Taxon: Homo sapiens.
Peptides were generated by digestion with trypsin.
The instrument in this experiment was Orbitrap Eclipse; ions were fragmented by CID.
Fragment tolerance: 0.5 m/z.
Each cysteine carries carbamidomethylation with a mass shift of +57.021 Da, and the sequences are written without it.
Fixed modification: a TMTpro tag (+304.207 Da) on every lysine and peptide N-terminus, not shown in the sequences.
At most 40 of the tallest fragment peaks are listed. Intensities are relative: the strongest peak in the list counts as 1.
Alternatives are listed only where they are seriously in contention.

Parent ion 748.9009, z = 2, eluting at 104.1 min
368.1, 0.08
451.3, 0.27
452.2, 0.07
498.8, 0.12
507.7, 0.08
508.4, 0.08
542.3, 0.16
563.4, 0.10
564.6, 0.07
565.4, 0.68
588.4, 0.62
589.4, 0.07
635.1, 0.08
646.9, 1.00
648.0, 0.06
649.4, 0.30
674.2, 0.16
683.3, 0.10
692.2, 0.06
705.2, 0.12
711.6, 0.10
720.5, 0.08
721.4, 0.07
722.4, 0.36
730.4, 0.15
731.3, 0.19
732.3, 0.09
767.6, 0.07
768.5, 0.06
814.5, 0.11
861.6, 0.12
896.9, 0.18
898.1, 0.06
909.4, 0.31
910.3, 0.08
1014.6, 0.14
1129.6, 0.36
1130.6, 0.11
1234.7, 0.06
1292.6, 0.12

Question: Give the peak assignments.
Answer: y2+ = 368.1 | b3+ = 588.4 | b3+ M+1 = 589.4 | y5+ = 683.3 | b5+ = 814.5 | y7+ = 909.4 | y7+ M+1 = 910.3 | b7+ = 1014.6 | b8+ = 1129.6 | b8+ M+1 = 1130.6 | b9+ = 1292.6

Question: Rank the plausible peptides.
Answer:
  GLLPESLDYW [very high]

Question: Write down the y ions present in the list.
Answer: y2, y5 and y7.

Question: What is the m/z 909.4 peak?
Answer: m/z: 909.4 | Ion: y7+ | Description: the last 7 residues (PESLDYW), charge 1+

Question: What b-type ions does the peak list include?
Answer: b3, b5, b7, b8 and b9.

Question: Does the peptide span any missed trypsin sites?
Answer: Count: 0.